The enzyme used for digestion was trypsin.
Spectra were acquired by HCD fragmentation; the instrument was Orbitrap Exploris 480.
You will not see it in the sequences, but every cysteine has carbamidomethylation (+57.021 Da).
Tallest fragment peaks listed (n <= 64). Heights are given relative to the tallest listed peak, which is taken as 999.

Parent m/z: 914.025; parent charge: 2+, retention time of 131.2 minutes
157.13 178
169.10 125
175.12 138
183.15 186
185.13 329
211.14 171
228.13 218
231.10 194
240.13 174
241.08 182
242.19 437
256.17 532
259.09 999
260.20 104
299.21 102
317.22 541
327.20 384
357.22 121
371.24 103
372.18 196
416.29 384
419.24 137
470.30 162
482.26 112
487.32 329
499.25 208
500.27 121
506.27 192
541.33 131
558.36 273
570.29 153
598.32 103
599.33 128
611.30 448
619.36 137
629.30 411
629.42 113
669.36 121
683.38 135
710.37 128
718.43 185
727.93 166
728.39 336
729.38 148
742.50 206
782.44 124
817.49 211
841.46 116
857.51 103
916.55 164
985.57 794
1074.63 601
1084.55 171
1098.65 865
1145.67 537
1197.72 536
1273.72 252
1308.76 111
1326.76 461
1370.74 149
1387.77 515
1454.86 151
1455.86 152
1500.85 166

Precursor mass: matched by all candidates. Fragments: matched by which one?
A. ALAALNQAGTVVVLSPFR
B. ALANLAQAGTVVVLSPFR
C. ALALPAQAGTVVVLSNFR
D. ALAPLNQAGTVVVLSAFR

Answer: A

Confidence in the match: 0.99
Fragment annotation: 157.13 is a2, 175.12 is y1, 185.13 is b2, 256.17 is b3, 299.21 is a4, 327.20 is b4, 419.24 is y3, 506.27 is y4, 619.36 is y5, 718.43 is y6, 817.49 is y7, 916.55 is y8, 1074.63 is y10, 1145.67 is y11, 1273.72 is y12, 1370.74 is y13-NH3, 1387.77 is y13, 1500.85 is y14
Probable co-eluting peptide: EEIKEVLAGDIAAAVGLK/2 at m/z 913.52, with 259.09 is b2, 260.20 is y2, 317.22 is y3, 372.18 is b3, 416.29 is y4, 487.32 is y5, 500.27 is b4, 558.36 is y6, 841.46 is b7, 857.51 is y9, 985.57 is y11, 1084.55 is b10, 1098.65 is y12, 1197.72 is y13, 1326.76 is y14, 1454.86 is y15